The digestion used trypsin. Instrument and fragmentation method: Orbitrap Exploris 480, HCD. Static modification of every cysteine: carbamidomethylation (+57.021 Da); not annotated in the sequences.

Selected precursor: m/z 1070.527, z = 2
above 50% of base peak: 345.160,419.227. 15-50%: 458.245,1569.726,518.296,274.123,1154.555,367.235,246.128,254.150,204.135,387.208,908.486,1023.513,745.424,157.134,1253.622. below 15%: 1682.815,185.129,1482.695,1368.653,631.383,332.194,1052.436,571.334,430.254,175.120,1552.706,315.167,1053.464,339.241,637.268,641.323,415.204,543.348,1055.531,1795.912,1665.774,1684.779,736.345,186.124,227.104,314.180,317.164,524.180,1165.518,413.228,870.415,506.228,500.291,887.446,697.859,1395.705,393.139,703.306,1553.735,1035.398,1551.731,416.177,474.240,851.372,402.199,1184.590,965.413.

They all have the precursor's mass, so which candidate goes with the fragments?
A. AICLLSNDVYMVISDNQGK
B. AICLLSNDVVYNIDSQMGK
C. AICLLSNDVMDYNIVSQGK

C - AICLLSNDVMDYNIVSQGK. b and y ions with a match: 14 for A, 13 for B and 19 for C.

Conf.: 99%
Peaks accounted for: 157.134 a2, 185.129 b2, 186.124 y2-18, 204.135 y2, 246.128 internal IC-28, 274.123 internal IC, 315.167 y3-17, 317.164 a3, 332.194 y3, 345.160 b3, 387.208 internal ICL, 393.139 internal DYN, 402.199 y4-17, 416.177 internal SNDV, 419.227 y4, 458.245 b4, 474.240 internal CLLS, 500.291 internal ICLL, 506.228 internal DYNI, 518.296 y5, 524.180 internal MDYN, 571.334 b5, 631.383 y6, 745.424 y7, 908.486 y8, 1023.513 y9, 1154.555 y10, 1253.622 y11, 1368.653 y12, 1482.695 y13, 1551.731 y14-18, 1552.706 y14-17, 1569.726 y14, 1665.774 y15-17, 1682.815 y15, 1795.912 y16